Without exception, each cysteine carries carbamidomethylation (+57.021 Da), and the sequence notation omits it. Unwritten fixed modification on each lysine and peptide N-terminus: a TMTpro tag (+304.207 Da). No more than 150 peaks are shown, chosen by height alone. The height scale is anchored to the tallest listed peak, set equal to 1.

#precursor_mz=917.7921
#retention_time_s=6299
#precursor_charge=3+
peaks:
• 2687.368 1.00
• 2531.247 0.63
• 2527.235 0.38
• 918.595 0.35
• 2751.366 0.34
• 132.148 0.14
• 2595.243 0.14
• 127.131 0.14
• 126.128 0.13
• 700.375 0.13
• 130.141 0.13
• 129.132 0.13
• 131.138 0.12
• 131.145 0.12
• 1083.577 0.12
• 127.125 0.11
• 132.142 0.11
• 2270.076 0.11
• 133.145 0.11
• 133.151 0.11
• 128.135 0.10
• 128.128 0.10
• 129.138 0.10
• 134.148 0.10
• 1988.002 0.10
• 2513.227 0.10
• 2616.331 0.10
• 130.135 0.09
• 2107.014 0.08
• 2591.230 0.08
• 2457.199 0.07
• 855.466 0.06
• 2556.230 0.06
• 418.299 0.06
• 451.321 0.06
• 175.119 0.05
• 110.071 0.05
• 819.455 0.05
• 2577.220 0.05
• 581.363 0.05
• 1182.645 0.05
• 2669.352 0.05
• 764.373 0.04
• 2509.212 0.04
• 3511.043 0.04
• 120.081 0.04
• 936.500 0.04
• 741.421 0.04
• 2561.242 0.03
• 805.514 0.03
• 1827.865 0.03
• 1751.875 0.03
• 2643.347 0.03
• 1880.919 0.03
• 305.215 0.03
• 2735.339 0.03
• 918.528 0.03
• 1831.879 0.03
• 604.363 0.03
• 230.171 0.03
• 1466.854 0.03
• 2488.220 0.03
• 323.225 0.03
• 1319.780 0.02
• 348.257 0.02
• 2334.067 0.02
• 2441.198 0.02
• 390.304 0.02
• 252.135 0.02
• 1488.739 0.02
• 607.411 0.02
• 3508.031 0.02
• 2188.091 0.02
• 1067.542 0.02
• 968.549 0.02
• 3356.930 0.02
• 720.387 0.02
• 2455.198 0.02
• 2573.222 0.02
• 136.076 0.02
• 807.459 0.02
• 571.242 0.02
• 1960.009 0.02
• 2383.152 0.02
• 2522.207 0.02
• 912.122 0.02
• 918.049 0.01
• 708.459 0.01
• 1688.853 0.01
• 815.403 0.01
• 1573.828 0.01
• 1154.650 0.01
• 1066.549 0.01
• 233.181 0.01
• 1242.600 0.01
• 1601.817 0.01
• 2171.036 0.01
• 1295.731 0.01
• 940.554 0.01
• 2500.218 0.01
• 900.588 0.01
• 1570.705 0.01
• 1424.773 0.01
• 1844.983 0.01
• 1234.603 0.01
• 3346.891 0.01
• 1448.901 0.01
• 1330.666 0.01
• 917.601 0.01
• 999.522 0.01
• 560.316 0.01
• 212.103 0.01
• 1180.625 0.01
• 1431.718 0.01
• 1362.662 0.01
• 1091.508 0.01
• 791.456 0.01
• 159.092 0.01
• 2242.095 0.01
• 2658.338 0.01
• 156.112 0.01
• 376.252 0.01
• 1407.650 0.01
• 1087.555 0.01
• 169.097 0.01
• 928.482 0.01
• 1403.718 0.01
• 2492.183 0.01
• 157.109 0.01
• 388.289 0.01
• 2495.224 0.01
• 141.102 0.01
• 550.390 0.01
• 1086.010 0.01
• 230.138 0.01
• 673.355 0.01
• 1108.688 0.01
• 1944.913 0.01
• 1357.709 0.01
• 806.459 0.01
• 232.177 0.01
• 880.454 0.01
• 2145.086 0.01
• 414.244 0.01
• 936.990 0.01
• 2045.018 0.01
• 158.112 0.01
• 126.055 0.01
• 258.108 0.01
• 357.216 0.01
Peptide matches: no confident match
Measured neutral mass: 2750.354 Da

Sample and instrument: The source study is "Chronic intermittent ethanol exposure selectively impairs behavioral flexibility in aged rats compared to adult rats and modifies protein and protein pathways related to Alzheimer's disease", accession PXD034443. Sample source (organism): Rattus norvegicus. The sample: material: hippocampus; time: young adult (8 weeks old at start); tmt mix: ethanol gavage and water gavage rats; fraction: 2. Proteolysis was carried out with trypsin. Instrument = Q Exactive HF.